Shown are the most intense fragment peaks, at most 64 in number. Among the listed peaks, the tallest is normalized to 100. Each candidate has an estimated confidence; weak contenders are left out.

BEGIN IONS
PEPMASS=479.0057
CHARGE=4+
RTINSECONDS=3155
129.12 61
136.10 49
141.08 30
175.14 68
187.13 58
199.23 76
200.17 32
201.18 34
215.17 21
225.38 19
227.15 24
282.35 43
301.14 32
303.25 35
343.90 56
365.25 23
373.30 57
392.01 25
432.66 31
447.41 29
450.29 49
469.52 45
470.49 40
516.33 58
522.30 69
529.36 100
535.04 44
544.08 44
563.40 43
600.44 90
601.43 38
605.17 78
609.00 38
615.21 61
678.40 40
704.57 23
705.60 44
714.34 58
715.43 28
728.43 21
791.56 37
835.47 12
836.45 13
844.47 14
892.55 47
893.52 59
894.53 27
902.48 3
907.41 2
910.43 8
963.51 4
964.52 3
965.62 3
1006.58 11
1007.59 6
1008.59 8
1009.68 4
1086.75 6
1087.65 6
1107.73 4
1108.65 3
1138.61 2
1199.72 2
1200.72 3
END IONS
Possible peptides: {"ADYHQVLGHTLDIFKR": "high"}
Modifications: none
Chemical formula: C87H133N25O24
Calculated mass: 1911.9955 Da
Order not shown by the fragments: A1-D2, H4-Q5
Peaks accounted for: 175.14 is y_1 +R; 303.25 is y_2 +K; 450.29 is y_3 +F; 563.40 is y_4 +I; 282.35 is y_4(2+); 678.40 is y_5 +D; 791.56 is y_6 +L; 892.55 is y_7 +T; 343.90 is y_8(3+) +H; 1086.75 is y_9 +G; 544.08 is y_9(2+); 1199.72 is y_10 +L; 600.44 is y_10(2+); 522.30 is y_13(3+) +HQV; 187.13 is b_2 +AD; 615.21 is b_5 +YHQ; 714.34 is b_6 +V; 136.10 is immonium Y; 715.43 is b_6 isotope

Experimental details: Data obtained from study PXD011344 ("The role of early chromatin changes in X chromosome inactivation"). Organism(s): Mus musculus. The sample: strain: TX1072 female embryonic stem cell line or derived clone; material: embryonic stem cell nuclear extract; extract: anti-FLAG immunoprecipitation, on-bead digest. Protease: trypsin. The instrument in this experiment was Orbitrap Fusion; ions were fragmented by HCD. The fragment scans are low resolution (about ±0.5 m/z).